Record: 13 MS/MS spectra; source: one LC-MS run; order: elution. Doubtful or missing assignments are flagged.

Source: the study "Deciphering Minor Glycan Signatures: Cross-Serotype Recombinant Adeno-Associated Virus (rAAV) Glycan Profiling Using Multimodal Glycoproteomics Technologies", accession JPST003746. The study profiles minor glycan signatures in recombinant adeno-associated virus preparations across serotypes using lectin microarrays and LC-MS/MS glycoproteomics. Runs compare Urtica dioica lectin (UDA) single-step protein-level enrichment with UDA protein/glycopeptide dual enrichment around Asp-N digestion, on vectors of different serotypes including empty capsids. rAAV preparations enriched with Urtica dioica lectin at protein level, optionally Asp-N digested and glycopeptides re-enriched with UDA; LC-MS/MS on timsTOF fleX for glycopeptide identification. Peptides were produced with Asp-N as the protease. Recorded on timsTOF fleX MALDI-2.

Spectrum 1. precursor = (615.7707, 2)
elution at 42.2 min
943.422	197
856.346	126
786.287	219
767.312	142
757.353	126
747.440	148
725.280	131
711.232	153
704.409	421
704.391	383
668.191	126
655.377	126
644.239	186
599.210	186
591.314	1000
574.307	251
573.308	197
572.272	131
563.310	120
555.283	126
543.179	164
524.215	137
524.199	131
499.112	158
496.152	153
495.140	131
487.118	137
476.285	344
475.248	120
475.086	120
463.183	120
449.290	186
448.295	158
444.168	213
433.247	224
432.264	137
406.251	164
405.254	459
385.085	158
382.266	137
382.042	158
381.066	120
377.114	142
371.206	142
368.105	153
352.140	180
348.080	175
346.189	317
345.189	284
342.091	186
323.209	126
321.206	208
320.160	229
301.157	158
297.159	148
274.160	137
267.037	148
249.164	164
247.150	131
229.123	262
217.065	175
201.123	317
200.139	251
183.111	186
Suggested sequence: unassigned

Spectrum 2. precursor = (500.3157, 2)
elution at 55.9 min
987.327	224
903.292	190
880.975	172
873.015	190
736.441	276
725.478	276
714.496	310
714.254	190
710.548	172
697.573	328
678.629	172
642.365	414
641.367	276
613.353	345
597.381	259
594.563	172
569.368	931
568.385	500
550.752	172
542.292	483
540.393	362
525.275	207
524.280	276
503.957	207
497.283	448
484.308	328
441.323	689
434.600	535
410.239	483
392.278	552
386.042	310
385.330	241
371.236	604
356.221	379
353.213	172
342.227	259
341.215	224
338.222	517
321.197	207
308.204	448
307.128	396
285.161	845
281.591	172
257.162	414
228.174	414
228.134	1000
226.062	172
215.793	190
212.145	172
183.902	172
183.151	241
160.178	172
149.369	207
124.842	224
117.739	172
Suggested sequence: no peptide assigned

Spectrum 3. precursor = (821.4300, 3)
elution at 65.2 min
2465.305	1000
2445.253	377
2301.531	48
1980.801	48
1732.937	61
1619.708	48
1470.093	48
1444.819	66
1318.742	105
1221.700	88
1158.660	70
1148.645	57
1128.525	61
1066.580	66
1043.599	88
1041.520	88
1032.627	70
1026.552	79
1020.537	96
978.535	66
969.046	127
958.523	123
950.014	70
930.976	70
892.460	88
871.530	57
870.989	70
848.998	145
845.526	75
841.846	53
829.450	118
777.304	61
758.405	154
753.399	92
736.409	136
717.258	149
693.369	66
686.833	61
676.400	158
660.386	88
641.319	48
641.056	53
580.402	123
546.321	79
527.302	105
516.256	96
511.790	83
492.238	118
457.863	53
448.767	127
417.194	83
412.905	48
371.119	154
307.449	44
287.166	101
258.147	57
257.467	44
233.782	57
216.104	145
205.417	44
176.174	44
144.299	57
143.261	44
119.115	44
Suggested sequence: no confident match

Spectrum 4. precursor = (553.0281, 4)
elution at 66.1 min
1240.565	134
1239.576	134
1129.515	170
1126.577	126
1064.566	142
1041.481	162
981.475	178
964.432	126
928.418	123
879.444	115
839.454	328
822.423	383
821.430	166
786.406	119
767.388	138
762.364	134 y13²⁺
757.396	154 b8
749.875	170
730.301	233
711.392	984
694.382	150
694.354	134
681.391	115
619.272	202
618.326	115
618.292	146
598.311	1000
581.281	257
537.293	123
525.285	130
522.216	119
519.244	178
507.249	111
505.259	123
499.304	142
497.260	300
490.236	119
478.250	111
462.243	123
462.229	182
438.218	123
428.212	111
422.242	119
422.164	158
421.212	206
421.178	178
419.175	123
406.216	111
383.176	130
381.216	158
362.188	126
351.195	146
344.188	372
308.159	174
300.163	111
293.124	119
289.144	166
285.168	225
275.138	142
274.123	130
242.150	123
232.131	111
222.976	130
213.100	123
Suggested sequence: DNKGTAVAIC[+45.9877]RRIGIFGQDE - tentative

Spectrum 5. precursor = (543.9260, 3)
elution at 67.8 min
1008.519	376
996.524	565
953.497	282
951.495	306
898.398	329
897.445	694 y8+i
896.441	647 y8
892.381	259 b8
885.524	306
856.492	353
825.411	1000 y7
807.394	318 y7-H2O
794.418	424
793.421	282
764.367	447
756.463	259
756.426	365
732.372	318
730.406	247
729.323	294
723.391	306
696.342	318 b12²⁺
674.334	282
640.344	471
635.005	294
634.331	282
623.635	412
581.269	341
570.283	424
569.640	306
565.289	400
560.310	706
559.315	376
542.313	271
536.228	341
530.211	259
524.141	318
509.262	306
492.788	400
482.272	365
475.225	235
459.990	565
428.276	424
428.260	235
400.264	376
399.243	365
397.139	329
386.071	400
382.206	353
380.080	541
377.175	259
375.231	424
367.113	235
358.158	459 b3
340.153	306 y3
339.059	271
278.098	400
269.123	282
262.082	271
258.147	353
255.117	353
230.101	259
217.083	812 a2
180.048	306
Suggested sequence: DELC[+45.9877]KVASLRETYG - good

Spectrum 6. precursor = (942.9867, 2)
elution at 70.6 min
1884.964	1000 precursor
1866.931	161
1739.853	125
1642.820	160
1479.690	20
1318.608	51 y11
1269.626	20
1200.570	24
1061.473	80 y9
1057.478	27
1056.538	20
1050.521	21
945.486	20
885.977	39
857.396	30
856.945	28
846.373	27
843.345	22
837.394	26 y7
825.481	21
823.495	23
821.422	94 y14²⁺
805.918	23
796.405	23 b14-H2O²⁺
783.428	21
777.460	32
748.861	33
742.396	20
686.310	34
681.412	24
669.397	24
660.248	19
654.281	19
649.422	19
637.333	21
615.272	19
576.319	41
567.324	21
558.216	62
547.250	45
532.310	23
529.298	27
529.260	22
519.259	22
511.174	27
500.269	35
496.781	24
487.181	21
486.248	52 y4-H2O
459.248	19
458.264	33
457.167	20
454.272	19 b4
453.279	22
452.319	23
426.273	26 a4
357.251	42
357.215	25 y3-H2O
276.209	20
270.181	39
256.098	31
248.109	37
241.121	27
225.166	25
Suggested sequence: DKPLLEKSHC[+45.9877]IAEVEK - good

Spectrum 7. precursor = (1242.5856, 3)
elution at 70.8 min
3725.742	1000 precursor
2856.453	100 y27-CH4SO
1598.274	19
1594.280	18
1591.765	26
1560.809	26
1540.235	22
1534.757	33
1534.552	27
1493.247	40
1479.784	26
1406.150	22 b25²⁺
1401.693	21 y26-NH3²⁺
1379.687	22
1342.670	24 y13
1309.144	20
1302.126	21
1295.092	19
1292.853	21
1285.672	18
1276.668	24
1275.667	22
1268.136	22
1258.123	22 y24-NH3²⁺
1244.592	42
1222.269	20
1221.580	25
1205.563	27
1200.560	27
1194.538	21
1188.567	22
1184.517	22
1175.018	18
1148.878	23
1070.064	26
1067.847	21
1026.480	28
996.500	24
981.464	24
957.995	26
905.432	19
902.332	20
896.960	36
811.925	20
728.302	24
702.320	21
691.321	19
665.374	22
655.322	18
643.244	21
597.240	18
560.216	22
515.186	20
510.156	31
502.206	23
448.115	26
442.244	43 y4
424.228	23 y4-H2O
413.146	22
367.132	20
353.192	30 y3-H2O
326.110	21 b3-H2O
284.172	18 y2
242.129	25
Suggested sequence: DNNNSNFTWTGASKYNLNGRESIINPGTAM[+15.9949]ASHK - tentative / DNNNSNFTWTGASKYNLNGRESIINP[+15.9949]GTAMASHK - speculative

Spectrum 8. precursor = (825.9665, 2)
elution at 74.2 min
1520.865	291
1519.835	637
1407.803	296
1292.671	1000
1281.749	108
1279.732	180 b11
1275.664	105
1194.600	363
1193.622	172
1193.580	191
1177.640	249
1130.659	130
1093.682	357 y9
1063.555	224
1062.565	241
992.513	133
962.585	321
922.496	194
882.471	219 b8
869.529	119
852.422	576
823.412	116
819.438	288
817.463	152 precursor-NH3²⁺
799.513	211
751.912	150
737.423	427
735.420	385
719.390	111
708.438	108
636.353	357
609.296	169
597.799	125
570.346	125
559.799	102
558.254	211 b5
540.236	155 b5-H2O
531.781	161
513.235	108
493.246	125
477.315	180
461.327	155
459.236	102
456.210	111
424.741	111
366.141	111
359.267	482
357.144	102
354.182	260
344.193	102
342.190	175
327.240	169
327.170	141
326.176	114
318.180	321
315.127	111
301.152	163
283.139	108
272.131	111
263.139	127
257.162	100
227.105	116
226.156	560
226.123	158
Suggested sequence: DSQLNVPKKLRPQQ - tentative

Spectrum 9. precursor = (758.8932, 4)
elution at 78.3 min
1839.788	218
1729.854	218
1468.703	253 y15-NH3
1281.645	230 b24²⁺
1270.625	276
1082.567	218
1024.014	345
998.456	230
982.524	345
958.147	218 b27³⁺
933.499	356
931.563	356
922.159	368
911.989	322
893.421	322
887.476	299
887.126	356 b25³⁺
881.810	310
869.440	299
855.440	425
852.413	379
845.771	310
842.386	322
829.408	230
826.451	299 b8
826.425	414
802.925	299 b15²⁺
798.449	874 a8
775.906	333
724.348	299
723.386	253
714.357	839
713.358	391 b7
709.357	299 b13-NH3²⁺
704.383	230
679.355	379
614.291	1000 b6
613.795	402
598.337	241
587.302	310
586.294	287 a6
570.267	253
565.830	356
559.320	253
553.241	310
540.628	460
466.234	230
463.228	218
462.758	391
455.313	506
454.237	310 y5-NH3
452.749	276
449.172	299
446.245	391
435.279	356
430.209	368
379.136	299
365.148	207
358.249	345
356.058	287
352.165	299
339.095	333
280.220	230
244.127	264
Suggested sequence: DDGRGLVLPGYKYLGPFNGLDKGEPVNAA - good

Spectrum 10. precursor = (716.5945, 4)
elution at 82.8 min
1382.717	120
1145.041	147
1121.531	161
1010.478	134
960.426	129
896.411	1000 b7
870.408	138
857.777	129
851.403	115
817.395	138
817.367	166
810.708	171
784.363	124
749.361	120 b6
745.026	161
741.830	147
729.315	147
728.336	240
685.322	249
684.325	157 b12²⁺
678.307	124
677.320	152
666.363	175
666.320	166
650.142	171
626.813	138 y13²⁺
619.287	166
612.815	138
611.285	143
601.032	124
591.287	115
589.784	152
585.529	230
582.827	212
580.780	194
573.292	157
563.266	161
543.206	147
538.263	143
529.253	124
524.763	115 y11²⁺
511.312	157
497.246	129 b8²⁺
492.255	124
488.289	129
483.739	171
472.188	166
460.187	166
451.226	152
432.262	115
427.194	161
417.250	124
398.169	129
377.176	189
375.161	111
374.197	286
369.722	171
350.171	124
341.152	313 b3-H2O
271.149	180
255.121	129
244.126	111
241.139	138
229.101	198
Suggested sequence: DDKDKFFPMSGVMIFGKESAGASNTAL - tentative

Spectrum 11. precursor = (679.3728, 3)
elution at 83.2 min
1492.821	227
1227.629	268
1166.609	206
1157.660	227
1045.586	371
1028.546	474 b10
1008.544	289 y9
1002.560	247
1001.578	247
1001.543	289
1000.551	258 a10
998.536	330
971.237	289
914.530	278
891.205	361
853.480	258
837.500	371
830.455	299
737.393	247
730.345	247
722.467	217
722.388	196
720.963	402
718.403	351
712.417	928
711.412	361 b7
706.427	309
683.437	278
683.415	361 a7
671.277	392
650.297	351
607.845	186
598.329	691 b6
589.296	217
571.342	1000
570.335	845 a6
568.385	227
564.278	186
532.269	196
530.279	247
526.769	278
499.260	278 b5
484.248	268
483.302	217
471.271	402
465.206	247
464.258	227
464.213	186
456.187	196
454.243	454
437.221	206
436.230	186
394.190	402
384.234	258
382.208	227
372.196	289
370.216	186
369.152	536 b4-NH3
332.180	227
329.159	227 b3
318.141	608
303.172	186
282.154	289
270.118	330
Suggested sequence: DGRGLVLPGYKYLGPFNGL - good

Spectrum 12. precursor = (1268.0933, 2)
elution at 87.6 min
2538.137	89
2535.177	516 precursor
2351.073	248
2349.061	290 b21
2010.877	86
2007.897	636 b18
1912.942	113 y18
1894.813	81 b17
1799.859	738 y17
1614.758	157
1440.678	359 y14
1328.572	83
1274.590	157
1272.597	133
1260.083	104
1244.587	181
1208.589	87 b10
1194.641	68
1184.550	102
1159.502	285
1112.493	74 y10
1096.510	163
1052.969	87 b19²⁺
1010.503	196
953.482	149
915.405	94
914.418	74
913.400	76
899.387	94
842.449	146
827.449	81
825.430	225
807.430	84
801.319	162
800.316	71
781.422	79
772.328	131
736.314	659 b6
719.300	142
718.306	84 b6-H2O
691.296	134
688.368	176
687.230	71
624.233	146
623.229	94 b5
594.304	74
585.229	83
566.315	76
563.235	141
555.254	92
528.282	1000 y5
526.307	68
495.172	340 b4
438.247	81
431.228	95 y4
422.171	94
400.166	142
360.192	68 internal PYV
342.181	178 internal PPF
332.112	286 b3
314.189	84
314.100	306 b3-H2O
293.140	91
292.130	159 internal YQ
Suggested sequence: DSEYQLPYVLGSAHQGC[+45.9877]LPPFPA - good

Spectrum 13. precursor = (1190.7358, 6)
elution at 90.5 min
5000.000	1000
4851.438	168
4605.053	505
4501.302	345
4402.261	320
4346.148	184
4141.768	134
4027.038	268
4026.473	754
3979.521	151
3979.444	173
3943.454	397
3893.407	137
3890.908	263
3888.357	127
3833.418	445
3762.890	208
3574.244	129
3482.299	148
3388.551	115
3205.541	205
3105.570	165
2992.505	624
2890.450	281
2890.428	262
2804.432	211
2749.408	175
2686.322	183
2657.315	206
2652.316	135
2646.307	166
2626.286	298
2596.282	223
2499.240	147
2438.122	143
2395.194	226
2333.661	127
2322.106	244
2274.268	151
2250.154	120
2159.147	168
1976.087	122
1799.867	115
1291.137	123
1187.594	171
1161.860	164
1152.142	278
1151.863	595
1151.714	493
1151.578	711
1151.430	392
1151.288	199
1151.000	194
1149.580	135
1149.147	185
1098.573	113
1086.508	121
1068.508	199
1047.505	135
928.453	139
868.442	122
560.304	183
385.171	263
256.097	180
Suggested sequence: no peptide assigned